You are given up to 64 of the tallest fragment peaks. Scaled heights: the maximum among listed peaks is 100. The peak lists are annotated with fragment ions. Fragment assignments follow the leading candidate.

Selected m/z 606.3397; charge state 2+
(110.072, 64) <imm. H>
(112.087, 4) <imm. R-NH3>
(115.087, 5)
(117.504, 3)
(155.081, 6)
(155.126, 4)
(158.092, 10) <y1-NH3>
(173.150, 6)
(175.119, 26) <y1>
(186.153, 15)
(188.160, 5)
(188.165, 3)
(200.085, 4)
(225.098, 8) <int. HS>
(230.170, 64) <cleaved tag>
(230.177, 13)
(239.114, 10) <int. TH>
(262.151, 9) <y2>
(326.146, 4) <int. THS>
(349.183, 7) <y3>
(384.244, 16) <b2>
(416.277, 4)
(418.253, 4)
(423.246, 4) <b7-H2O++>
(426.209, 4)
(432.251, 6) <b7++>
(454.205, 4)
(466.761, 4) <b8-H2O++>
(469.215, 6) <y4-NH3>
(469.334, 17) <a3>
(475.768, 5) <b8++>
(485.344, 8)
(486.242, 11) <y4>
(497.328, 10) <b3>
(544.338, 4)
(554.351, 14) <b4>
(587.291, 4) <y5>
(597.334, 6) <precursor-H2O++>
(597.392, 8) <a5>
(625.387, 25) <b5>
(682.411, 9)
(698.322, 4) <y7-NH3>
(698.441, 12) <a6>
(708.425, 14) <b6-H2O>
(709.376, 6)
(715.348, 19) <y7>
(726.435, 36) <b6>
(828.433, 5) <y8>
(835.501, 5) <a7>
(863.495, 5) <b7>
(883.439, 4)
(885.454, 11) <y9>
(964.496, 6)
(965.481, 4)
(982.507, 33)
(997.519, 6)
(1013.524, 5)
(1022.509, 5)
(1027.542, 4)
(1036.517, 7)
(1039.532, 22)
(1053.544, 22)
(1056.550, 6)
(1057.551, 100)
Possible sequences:
1. (tmt)-PGIGATHSSR (confidence 99%)
Modifications: a TMT 6/10/11-plex tag on the N-terminus | Calculated mass: 1210.6621 Da | Share of listed intensity explained: 58% | Protein match: Small ribosomal subunit protein uS19 (RPS15, P62841) | Position in protein: 131-140 | Species: Homo sapiens | Order taken from the database: none

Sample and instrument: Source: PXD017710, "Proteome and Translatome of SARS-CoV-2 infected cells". The sample comes from Homo sapiens. Experimental condition: run type: fraction series; material: cells; fraction: 7. Protease: trypsin. Spectra were acquired by HCD fragmentation; the instrument was Q Exactive HF.